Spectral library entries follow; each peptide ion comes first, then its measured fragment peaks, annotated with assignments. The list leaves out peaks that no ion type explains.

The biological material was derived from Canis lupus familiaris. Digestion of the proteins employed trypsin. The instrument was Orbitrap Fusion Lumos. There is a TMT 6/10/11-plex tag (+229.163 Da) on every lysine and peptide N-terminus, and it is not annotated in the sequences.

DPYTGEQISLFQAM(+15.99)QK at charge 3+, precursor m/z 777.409
1202.595(29%) <b9-H2O>
1020.484(68%) <b7>
933.537(38%) <y6-CH4SO>
892.427(87%) <b6>
864.430(20%) <a6>
850.471(16%) <y5>
763.382(44%) <b5>
722.407(36%) <y4>
706.362(71%) <b4>
658.408(60%) <y4-CH4SO>
651.370(39%) <y3>
605.314(61%) <b3>
587.372(59%) <y3-CH4SO>
504.335(53%) <y2>
487.308(21%) <y2-NH3>
376.276(100%) <y1>
345.198(44%) <b1>
276.134(13%) <int FQ>
230.170(96%) <whole tag>
187.071(23%) <int GE>
120.081(26%) <immonium F>
102.055(10%) <immonium E>
Chance of being right: 0.99

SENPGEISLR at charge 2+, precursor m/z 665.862
1043.520(20%) <b8>
1025.508(22%) <b8-H2O>
1014.522(13%) <y9>
956.492(15%) <b7>
885.477(33%) <y8>
868.453(14%) <y8-NH3>
843.404(73%) <b6>
815.407(12%) <a6>
771.434(60%) <y7>
714.361(20%) <b5>
656.856(19%) <prec-H2O 2+>
597.326(10%) <int PGEISL>
560.286(61%) <b3>
532.291(16%) <a3>
488.316(22%) <y4>
446.244(28%) <b2>
418.250(12%) <a2>
317.202(12%) <b1>
289.207(8%) <a1>
284.123(14%) <int PGE>
271.175(11%) <y2-NH3>
230.169(100%) <whole tag>
175.118(59%) <y1>
Chance of being right: 0.99

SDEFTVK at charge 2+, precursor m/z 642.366
908.464(9%) <b6>
852.512(9%) <y5>
809.386(15%) <b5>
633.357(10%) <prec-H2O 2+>
576.392(8%) <y3>
561.272(16%) <b3>
475.344(26%) <y2>
432.231(24%) <b2>
376.276(68%) <y1>
230.170(100%) <whole tag>
120.080(6%) <immonium F>
Chance of being right: 0.95

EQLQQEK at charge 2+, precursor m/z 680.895
1002.581(22%) <y6>
874.523(23%) <y5>
856.472(21%) <b5>
761.436(25%) <y4>
744.412(14%) <y4-NH3>
728.414(34%) <b4>
700.420(12%) <a4>
672.382(31%) <prec-NH3 2+>
633.378(38%) <y3>
600.355(25%) <b3>
572.359(12%) <a3>
505.319(30%) <y2>
492.788(9%) <y6-H2O 2+>
487.272(57%) <b2>
459.276(9%) <a2>
376.276(44%) <y1>
359.213(38%) <b1>
331.218(16%) <a1>
230.170(100%) <whole tag>
Chance of being right: 0.99